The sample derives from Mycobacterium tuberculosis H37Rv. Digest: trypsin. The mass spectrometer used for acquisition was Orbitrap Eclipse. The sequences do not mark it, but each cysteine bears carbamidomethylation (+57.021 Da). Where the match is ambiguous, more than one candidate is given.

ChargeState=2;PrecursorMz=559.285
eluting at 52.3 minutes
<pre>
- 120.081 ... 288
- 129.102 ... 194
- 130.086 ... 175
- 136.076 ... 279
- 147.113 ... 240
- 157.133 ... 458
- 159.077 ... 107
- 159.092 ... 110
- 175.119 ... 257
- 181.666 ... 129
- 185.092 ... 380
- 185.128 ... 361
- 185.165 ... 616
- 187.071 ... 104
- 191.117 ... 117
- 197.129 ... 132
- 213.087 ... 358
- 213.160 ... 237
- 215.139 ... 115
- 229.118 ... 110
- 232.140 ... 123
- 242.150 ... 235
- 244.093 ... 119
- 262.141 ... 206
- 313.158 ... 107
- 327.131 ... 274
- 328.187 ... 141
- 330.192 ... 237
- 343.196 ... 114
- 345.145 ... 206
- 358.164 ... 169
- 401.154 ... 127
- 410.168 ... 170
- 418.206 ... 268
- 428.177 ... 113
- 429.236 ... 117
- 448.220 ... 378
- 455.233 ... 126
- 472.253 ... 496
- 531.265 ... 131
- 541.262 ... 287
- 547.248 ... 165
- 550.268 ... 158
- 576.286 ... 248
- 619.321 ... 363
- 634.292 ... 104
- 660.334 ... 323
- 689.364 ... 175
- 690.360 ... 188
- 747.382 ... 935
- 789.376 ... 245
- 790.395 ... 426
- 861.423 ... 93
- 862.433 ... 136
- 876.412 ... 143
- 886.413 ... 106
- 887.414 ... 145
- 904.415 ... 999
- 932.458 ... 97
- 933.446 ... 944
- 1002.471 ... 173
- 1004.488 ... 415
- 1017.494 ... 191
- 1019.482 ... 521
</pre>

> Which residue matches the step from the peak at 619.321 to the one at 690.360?
Measured gap 71.039 versus residue mass 71.037: a match to alanine (A).

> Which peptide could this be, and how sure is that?
LAGEGAFPAER, 99%

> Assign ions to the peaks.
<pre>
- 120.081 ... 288 immonium F
- 129.102 ... 194 unknown
- 130.086 ... 175 unknown
- 136.076 ... 279 unknown
- 147.113 ... 240 unknown
- 157.133 ... 458 a2
- 159.077 ... 107 unknown
- 159.092 ... 110 unknown
- 175.119 ... 257 y1
- 181.666 ... 129 unknown
- 185.092 ... 380 unknown
- 185.128 ... 361 b2
- 185.165 ... 616 unknown
- 187.071 ... 104 unknown
- 191.117 ... 117 unknown
- 197.129 ... 132 unknown
- 213.087 ... 358 unknown
- 213.160 ... 237 unknown
- 215.139 ... 115 unknown
- 229.118 ... 110 unknown
- 232.140 ... 123 unknown
- 242.150 ... 235 b3
- 244.093 ... 119 GEG internal
- 262.141 ... 206 unknown
- 313.158 ... 107 unknown
- 327.131 ... 274 unknown
- 328.187 ... 141 unknown
- 330.192 ... 237 unknown
- 343.196 ... 114 unknown
- 345.145 ... 206 unknown
- 358.164 ... 169 unknown
- 401.154 ... 127 unknown
- 410.168 ... 170 unknown
- 418.206 ... 268 unknown
- 428.177 ... 113 unknown
- 429.236 ... 117 unknown
- 448.220 ... 378 unknown
- 455.233 ... 126 y4-NH3
- 472.253 ... 496 y4
- 531.265 ... 131 unknown
- 541.262 ... 287 unknown
- 547.248 ... 165 unknown
- 550.268 ... 158 unknown
- 576.286 ... 248 unknown
- 619.321 ... 363 y5
- 634.292 ... 104 unknown
- 660.334 ... 323 unknown
- 689.364 ... 175 unknown
- 690.360 ... 188 y6
- 747.382 ... 935 y7
- 789.376 ... 245 unknown
- 790.395 ... 426 unknown
- 861.423 ... 93 unknown
- 862.433 ... 136 unknown
- 876.412 ... 143 y8
- 886.413 ... 106 unknown
- 887.414 ... 145 unknown
- 904.415 ... 999 unknown
- 932.458 ... 97 unknown
- 933.446 ... 944 y9
- 1002.471 ... 173 unknown
- 1004.488 ... 415 y10
- 1017.494 ... 191 unknown
- 1019.482 ... 521 unknown
</pre>

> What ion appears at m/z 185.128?
At m/z 185.128 the ion is b2, which denotes the first 2 residues (LA), charge 1+.

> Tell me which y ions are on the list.
y1, y4, y5, y6, y7, y8, y9 and y10.

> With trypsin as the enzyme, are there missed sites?
No site was missed.